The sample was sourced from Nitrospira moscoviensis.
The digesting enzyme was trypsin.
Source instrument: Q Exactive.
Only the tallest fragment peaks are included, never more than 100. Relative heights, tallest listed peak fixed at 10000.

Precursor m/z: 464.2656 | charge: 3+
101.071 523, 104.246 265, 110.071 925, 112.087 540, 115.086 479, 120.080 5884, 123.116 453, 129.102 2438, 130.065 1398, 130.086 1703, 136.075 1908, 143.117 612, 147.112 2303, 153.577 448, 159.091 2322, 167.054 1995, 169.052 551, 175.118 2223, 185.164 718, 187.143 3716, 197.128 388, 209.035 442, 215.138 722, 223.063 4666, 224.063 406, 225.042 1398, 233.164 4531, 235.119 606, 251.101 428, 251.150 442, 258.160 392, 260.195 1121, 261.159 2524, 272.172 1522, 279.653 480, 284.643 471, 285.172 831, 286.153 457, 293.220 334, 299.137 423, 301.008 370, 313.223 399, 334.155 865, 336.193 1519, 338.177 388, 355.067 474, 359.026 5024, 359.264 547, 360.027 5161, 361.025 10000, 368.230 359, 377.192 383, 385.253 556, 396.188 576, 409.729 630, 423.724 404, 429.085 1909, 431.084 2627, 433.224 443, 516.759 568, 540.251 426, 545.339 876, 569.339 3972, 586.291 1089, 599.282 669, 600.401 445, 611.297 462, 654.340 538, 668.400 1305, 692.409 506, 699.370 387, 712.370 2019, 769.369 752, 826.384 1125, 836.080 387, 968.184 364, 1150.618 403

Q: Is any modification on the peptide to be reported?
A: No.

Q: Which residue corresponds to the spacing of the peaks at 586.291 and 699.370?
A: Subtraction gives 113.079, which matches the residue mass of leucine or isoleucine (L/I) (113.084).

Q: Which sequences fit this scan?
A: RKDGELFWVIK
Chance of being right: 0.99
Close rivals: -

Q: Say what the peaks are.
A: 112.087 = immonium R-NH3 | 120.080 = immonium F | 129.102 = y1-H2O | 130.086 = y1-NH3 | 147.112 = y1 | 159.091 = immonium W | 260.195 = y2 | 284.643 = b5-H2O^2 | 359.264 = y3 | 423.724 = b7^2 | 516.759 = b8^2 | 545.339 = y4 | 586.291 = b5 | 692.409 = y5 | 699.370 = b6